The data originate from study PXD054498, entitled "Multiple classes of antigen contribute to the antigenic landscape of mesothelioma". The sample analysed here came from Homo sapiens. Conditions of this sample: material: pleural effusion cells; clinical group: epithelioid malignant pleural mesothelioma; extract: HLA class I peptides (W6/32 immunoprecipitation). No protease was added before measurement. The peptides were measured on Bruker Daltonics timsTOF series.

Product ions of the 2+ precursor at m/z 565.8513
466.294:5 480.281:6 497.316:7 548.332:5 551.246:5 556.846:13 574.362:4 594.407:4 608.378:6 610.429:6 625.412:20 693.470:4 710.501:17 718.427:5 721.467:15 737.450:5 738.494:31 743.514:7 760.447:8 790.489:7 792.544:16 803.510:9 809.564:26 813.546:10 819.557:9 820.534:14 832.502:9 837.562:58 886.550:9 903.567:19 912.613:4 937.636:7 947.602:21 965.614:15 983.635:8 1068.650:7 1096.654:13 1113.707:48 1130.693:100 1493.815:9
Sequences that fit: {"QVIRKIVQF": "firm"}
Monoisotopic mass: 1129.6972 Da
Explained intensity: 67%
Bonds covered: 7 of 8
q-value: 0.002
Observed mass: 1129.688 Da
Order not shown by the fragments: Q1-V2
Fragment annotation:
497.32 b4
556.85 prec-H2O 2+
608.38 b5-NH3
625.41 b5
710.50 a6
721.47 b6-NH3
738.49 b6
790.49 y6
809.56 a7
819.56 b7-H2O
820.53 b7-NH3
837.56 b7
886.55 y7-NH3
903.57 y7
937.64 a8
947.60 b8-H2O
965.61 b8
1130.69 prec